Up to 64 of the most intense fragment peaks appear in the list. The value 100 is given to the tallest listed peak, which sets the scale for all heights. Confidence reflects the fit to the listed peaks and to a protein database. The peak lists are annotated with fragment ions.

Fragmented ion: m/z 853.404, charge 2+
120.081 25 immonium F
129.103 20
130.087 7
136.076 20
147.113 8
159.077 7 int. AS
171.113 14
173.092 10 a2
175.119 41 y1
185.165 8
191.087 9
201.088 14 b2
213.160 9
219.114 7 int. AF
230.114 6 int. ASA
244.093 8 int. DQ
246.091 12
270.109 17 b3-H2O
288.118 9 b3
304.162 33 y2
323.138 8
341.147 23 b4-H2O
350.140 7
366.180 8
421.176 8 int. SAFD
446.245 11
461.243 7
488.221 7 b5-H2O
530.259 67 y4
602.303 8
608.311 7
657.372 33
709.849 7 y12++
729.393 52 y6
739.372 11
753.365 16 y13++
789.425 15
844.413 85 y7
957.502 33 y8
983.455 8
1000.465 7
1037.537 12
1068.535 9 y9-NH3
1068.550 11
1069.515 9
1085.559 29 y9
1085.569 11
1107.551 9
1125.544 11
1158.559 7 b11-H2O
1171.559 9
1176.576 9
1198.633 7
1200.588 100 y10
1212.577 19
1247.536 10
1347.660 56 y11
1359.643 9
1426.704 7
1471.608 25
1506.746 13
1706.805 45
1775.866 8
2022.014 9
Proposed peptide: EASAFDQIDKAPEER (99%)
PTMs: none | Calculated mass: 1704.7955 Da | Bond coverage: 11 of 14 | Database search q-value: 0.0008 | Taxon: Streptomyces rimosus | Precursor neutral mass: 1704.793 Da | Residues whose order the peaks leave open: E1-A2, K10-A11, P12-E13

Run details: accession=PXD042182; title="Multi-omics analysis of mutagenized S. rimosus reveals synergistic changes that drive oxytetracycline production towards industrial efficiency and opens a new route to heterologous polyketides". The sample comes from Streptomyces rimosus subsp. rimosus. Protease: trypsin. Measured on Q Exactive HF. These are deconvoluted peaks, so an ion of higher charge, the precursor included, can appear at its 1+ m/z.